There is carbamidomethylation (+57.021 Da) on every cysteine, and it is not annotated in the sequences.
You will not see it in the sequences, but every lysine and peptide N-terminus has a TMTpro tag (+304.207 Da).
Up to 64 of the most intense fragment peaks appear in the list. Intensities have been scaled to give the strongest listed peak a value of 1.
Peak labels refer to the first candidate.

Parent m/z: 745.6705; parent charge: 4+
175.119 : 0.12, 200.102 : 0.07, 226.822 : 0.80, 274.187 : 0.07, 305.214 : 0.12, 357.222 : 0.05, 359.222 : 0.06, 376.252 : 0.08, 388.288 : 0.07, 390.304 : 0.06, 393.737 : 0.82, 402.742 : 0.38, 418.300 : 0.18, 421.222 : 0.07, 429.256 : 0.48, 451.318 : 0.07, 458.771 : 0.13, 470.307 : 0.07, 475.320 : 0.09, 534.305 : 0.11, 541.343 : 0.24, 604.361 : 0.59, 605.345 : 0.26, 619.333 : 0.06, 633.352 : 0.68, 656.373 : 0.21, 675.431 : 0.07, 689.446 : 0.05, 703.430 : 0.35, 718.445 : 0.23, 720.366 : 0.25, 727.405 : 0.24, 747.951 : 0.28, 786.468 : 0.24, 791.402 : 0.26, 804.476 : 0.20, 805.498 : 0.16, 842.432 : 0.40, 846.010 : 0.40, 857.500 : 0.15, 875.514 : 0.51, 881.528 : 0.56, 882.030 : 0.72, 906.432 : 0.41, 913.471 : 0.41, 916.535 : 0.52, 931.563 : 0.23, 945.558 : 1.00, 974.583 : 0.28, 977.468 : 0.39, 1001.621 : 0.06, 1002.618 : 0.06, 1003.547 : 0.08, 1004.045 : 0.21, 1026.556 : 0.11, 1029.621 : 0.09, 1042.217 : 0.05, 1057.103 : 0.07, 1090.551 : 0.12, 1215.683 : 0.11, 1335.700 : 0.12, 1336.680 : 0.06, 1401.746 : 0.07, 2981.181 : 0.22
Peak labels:
175.119 → y1 +R
274.187 → y2 +V
421.222 → y3 +M[Oxidation]
534.305 → y4 +L
605.345 → y5 +A
720.366 → y6 +D
791.402 → y7 +A
906.432 → y8 +D
977.468 → y9 +A
1090.551 → y10 +L
1003.547 → y19(2+)
418.300 → b1 +L
475.320 → b2 +G
604.361 → b3 +E
703.430 → b4 +V
804.476 → b5 +T
875.514 → b6 +A
974.583 → b7 +V
747.951 → b12(2+)
846.010 → b14(2+) +PV
881.528 → b15(2+) +A
945.558 → b16(2+) +Q
357.222 → y3-CH4SO
470.307 → y4-CH4SO
541.343 → y5-CH4SO
656.373 → y6-CH4SO
727.405 → y7-CH4SO
842.432 → y8-CH4SO
913.471 → y9-CH4SO
1026.556 → y10-CH4SO
786.468 → b5-H2O
857.500 → b6-H2O
390.304 → a1
675.431 → a4
200.102 → internal AQ
305.214 → intact tag
882.030 → b15(2+) iso1
Interpretation: LGEVTAVPGRPIPVAQLADADALM[Oxidation]VR, 0.99
PTMs: oxidation on M24
Mass error: -0.6 ppm
Share of listed intensity explained: 62%

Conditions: Digested with trypsin. The measurements were made on Orbitrap Fusion Lumos.